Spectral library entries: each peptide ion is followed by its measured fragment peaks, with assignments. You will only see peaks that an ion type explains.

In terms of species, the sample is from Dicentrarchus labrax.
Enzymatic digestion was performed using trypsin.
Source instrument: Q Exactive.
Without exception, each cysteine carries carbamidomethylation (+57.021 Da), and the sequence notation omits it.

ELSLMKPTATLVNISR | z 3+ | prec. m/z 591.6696
#1 175.119(17) "y1"
#2 215.139(72) "a2"
#3 225.123(8) "b2-H2O"
#4 243.134(10) "b2"
#5 262.150(9) "y2"
#6 312.155(9) "b3-H2O"
#7 375.235(12) "y3"
#8 425.239(15) "b4-H2O"
#9 472.249(8) "y4-NH3"
#10 484.276(100) "internal PTATL"
#11 489.277(63) "y4"
#12 536.309(6) "y10^2+"
#13 556.280(5) "b5-H2O"
#14 588.346(70) "y5"
#15 600.360(7) "y11^2+"
#16 701.430(25) "y6"
#17 765.936(4) "y14^2+"
#18 802.476(14) "y7"
#19 974.564(6) "y9"
#20 1053.602(8) "y10-H2O"
#21 1071.614(61) "y10"
Probability: 99%

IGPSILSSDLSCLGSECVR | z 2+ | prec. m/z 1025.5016
#1 155.081(6) "internal GP"
#2 157.097(7) "internal PS-CO"
#3 167.082(13) "internal PS-H2O"
#4 171.113(4) "b2"
#5 175.119(11) "y1"
#6 185.092(14) "internal PS"
#7 199.181(5) "internal IL-CO"
#8 201.123(4) "internal SI"
#9 224.103(16) "internal GPS-H2O"
#10 227.176(5) "internal IL"
#11 242.114(11) "internal GPS"
#12 274.187(5) "y2"
#13 280.166(17) "internal PSI-H2O"
#14 298.176(16) "internal PSI"
#15 327.203(17) "a4"
#16 337.187(43) "b4-H2O"
#17 355.198(16) "b4"
#18 411.260(6) "internal PSIL"
#19 434.218(11) "y3"
#20 440.287(22) "a5"
#21 450.271(37) "b5-H2O"
#22 468.282(15) "b5"
#23 553.370(7) "a6"
#24 563.261(6) "y4"
#25 563.355(8) "b6-H2O"
#26 581.365(6) "b6"
#27 650.292(6) "y5"
#28 707.314(31) "y6"
#29 820.399(13) "y7"
#30 870.457(7) "b9"
#31 980.427(20) "y8"
#32 1067.461(45) "y9"
#33 1180.547(35) "y10"
#34 1295.571(27) "y11"
#35 1382.605(44) "y12"
#36 1451.626(7) "y13-H2O"
#37 1469.636(100) "y13"
#38 1564.708(4) "y14-H2O"
#39 1565.722(5) "y14-H2O iso1"
#40 1582.720(81) "y14"
#41 1695.805(9) "y15"
#42 1782.834(6) "y16"
Probability: 99%

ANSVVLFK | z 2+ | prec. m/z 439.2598
#1 72.081(32) "imm. V"
#2 84.081(11) "imm. K-NH3"
#3 86.097(100) "imm. L/I"
#4 87.056(7) "imm. N"
#5 120.081(12) "imm. F"
#6 129.102(22) "y1-H2O"
#7 130.086(14) "y1-NH3"
#8 147.112(28) "y1"
#9 158.092(4) "a2"
#10 159.113(5) "internal SV-CO"
#11 169.060(19) "b2-NH3"
#12 185.165(8) "internal VL-CO"
#13 186.087(19) "b2"
#14 187.107(4) "internal SV"
#15 199.144(3) "internal VV"
#16 213.159(9) "internal VL"
#17 255.108(9) "b3-H2O"
#18 256.092(4) "b3-NH3"
#19 273.119(4) "b3"
#20 276.170(6) "y2-H2O"
#21 286.176(11) "internal SVV"
#22 294.180(32) "y2"
#23 301.150(2) "internal NSV"
#24 355.160(3) "b4-NH3"
#25 399.258(4) "internal SVVL"
#26 407.264(16) "y3"
#27 506.333(20) "y4"
#28 605.399(4) "y5"
#29 692.431(9) "y6"
Probability: 99%

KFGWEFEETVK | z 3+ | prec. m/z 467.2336
#1 102.055(22) "imm. E"
#2 120.081(100) "imm. F"
#3 129.102(35) "y1-H2O"
#4 130.086(12) "y1-NH3"
#5 147.113(20) "y1"
#6 159.092(12) "imm. W"
#7 173.128(5) "internal TV-CO"
#8 201.123(3) "internal TV"
#9 244.108(6) "internal GW"
#10 246.181(9) "y2"
#11 249.124(6) "internal EF-CO"
#12 258.160(3) "b2-H2O"
#13 277.118(6) "internal EF"
#14 333.192(3) "b3"
#15 342.129(7) "internal EET-H2O"
#16 347.229(8) "y3"
#17 360.140(4) "internal EET"
#18 373.150(3) "internal GWE"
#19 391.177(3) "internal FGW"
#20 458.262(6) "y4-H2O"
#21 476.272(13) "y4"
#22 491.275(3) "a4"
#23 519.274(6) "b4"
#24 520.218(3) "internal FGWE"
#25 587.304(8) "y5-H2O"
#26 605.314(19) "y5"
#27 620.318(5) "a5"
#28 648.313(11) "b5"
#29 752.382(14) "y6"
#30 863.412(3) "y7-H2O"
Probability: 99%

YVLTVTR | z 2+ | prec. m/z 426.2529
#1 72.082(44) "imm. V"
#2 86.097(75) "imm. L/I"
#3 136.076(100) "imm. Y"
#4 175.119(15) "y1"
#5 201.123(7) "internal TV"
#6 235.144(88) "a2"
#7 259.141(12) "y2-NH3"
#8 263.139(24) "b2"
#9 276.164(6) "y2"
#10 375.234(11) "y3"
#11 476.283(21) "y4"
#12 589.367(65) "y5"
#13 688.437(12) "y6"
Probability: 99%